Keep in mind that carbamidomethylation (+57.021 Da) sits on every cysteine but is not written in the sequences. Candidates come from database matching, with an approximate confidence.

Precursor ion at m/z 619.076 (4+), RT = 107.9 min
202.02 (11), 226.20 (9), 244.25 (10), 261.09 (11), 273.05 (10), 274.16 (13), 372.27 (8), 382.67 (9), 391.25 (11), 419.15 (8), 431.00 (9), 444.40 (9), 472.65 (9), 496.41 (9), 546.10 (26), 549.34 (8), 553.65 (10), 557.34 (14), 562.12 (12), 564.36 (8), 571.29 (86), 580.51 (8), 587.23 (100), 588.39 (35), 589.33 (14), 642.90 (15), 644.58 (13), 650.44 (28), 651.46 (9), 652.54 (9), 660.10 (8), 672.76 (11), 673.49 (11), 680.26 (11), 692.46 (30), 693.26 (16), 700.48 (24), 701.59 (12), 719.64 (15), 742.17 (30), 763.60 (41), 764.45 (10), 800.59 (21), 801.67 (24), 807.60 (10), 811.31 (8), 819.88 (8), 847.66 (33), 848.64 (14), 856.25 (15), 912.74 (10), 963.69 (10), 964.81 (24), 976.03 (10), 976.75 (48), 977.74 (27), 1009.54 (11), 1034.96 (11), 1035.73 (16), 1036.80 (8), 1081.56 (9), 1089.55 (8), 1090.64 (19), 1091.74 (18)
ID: RPEGPPEPMVVVPVDVEKEDVR
Reliability: 90%
Share of listed intensity explained: 29% | Bonds covered: 7 of 21 | Source protein: Protein-tyrosine kinase 2-beta (PTK2B, A6QR59) | Organism: Bos taurus | Observed mass: 2472.275 Da | Stretches of unproven order: R1-E7, V12-D15, V16-D20, V21-R22
Explained peaks: 571.29 (y15+++) | 763.60 (b7) | 692.46 (y12++) | 742.17 (y13++) | 800.59 (b15++) | 1090.64 (b10) | 856.25 (y15++) | 642.90 (y11++) | 274.16 (y2) | 807.60 (y14++) | 764.45 (b7 isotope) | 496.41 (b9++) | 431.00 (b8++) | 226.20 (a2) | 372.27 (y3-NH3)

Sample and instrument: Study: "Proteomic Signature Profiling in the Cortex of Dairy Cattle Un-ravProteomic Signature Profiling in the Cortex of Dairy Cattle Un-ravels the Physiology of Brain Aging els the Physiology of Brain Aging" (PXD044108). Sample origin: Bos taurus. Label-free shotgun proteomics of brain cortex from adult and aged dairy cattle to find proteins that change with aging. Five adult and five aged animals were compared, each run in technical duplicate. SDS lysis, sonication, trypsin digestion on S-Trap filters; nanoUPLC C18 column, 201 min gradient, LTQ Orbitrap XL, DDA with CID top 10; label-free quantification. Conditions of this sample: material: brain cortex; health: healthy; treatment: adult (7-12 years). Proteolysis was carried out with trypsin. Peptide fragmentation: CID. Fragment masses are of low resolution, good to about 0.5 m/z.